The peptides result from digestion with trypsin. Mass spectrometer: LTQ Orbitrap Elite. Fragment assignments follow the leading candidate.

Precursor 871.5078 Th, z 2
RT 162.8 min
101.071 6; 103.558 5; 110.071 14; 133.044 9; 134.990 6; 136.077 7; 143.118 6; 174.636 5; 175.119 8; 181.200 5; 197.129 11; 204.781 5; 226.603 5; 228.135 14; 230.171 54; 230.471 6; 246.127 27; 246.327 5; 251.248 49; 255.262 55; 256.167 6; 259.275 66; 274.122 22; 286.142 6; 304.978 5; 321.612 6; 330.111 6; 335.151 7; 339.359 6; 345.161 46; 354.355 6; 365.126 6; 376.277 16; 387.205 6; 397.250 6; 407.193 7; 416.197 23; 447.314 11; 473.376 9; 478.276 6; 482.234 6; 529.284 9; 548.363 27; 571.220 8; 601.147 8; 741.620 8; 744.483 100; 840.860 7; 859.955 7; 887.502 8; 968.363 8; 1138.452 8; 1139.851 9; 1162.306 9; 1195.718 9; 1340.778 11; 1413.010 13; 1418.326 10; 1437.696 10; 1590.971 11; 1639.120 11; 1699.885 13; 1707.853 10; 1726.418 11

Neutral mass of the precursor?
M = (m/z − 1.00728) × 2 = 1741.001 Da.

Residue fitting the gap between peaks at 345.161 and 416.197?
With a residue mass of 71.037, alanine (A) matches the gap of 71.036.

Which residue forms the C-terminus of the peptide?
That is lysine (K).

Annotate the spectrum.
m/z 376.277: y1
m/z 447.314: y2
m/z 548.363: y3
m/z 744.483: y5
m/z 274.122: b2
m/z 345.161: b3
m/z 416.197: b4
m/z 529.284: b5
m/z 1195.718: y9-H2O
m/z 133.044: a1
m/z 246.127: a2
m/z 256.167: int LAA
m/z 230.171: cleaved tag

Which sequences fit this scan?
C[Carbamidomethyl]LAALNLEIPVTAK[TMT6plex]
Certainty: 0.99
Other contenders: none